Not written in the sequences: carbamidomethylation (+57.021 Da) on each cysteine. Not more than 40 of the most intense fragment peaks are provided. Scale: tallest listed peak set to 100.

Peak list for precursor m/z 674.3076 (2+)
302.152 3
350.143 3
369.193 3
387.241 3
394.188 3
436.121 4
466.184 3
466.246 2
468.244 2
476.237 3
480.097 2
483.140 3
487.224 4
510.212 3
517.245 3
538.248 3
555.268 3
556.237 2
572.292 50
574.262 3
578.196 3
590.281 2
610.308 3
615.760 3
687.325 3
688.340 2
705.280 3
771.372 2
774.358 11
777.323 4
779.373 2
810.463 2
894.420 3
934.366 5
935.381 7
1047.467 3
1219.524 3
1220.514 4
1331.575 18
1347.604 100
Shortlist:
* KGDICSDPWNR, probability 0.99
Theoretical neutral mass: 1346.6037 Da; Share of listed intensity explained: 63%; Bond coverage: 6 of 10; Order taken from the database: G2-D3, P8-R11
Annotation: 572.292 = y(4), 687.325 = y(5), 774.358 = y(6), 934.366 = y(7), 1047.467 = y(8), 1219.524 = y(10), 574.262 = b(5), 555.268 = y(4)-NH3, 1347.604 = prec

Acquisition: The origin of the sample is Mus musculus. Sample conditions: material: sperm from caudal epididymis; time: 8 weeks old; multiplexed genotypes: Tmem232 knockout and wild type. Proteins were proteolysed with trypsin. Instrument used: timsTOF Pro. Fragment peaks have been charge-reduced to 1+ wherever their charge could be determined.